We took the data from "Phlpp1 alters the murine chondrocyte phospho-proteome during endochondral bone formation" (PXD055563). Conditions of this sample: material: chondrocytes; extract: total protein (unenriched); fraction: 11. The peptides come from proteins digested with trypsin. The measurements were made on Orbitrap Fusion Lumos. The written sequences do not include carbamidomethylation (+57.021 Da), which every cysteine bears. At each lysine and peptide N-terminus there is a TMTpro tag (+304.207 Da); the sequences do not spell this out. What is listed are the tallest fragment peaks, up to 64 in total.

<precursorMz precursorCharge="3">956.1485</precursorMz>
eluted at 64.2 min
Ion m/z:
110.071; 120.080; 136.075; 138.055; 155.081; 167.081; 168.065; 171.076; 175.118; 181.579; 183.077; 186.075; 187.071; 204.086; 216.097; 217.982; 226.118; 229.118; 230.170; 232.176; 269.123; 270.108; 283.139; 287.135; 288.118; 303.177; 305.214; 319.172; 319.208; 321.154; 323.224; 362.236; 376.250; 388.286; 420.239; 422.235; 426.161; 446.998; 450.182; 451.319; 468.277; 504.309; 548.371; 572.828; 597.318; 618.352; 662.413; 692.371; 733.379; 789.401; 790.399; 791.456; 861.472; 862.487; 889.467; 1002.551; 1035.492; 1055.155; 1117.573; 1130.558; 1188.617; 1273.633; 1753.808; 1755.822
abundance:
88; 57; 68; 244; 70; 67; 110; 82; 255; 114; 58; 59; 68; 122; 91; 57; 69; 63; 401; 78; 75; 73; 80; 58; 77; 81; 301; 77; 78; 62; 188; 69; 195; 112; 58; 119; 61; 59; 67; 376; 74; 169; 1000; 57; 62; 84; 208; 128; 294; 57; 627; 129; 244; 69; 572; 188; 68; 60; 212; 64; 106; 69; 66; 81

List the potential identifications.
AQGGDGVLDATGEEANTNAENPK [near certain]

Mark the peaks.
548.371 y2, 790.399 b6, 889.467 b7, 451.319 y1, 305.214 intact tag, 733.379 b5, 861.472 a7, 1117.573 b9, 662.413 y3, 376.250 b1, 1002.551 b8, 504.309 b2, 791.456 y4, 1188.617 b10, 216.097 internal-NT, 618.352 b4, 288.118 internal-DAT, 269.123 internal-ANT-H2O, 270.108 internal-DAT-H2O, 862.487 y5, 187.071 internal-DA, 229.118 internal-LD, 287.135 internal-ANT

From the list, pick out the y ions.
y1, y2, y3, y4 and y5.

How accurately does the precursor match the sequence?
From the calculated m/z, 956.1485, an error of 0.0 ppm follows.